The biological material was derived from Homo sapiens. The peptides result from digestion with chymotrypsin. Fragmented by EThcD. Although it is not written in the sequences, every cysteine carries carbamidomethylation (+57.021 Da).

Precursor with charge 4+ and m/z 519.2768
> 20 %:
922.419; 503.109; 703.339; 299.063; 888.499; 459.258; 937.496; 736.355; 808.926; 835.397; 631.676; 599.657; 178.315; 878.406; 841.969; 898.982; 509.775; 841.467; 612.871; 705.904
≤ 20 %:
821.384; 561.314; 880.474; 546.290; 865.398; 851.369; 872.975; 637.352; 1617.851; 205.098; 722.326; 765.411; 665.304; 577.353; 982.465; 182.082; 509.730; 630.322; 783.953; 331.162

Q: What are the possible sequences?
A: SPEKSKLPGIVAEGRDDLY
Confidence in the match: 99%

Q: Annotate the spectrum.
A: 182.082 is y1 | 331.162 is c3 | 459.258 is c4 | 546.290 is c5 | 561.314 is c16+++ | 577.353 is c11++ | 599.657 is c17+++ | 612.871 is c12++ | 631.676 is b18+++ | 637.352 is c18+++ | 665.304 is z5 | 705.904 is c14++ | 722.326 is z6 | 765.411 is z14++ | 783.953 is c15++ | 808.926 is z15++ | 841.467 is c16++ | 841.969 is c16++ 13C | 851.369 is z7 | 872.975 is z16++ | 898.982 is c17++ | 937.496 is z17++ | 1617.851 is z15+H

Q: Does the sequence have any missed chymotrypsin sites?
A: Cleavage was missed after L18, for a total of 1.

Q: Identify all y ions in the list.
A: y1.